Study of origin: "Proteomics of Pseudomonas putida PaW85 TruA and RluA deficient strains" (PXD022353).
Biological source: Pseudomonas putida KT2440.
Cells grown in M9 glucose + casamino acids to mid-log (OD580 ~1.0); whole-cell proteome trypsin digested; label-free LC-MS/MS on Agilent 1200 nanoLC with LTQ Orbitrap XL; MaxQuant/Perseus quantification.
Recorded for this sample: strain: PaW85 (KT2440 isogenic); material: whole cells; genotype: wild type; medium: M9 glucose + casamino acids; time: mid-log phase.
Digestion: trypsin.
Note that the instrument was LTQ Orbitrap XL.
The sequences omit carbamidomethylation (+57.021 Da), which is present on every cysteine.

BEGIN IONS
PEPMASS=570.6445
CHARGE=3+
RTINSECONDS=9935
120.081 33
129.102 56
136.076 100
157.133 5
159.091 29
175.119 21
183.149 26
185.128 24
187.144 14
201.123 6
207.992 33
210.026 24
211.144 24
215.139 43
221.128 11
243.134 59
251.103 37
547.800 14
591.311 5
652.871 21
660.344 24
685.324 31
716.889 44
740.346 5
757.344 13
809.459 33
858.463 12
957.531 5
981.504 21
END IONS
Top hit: IEYPLIGDPTHVISR
Confidence: 0.90
Mods: none
Mass error: -1.8 ppm
Explained intensity: 47%
Bonds covered: 6 of 14
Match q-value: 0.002
Protein: Alkyl hydroperoxide reductase C (ahpC, Q88K52)
Residues: 92-106
Precursor neutral mass: 1708.912 Da
Assigned peaks:
- 136.076: Imm-Y
- 175.119: y1
- 183.149: PL-CO internal
- 201.123: IS internal
- 211.144: PL internal
- 215.139: a2
- 243.134: b2
- 547.800: y10²⁺
- 652.871: y12²⁺
- 809.459: y7
- 981.504: y9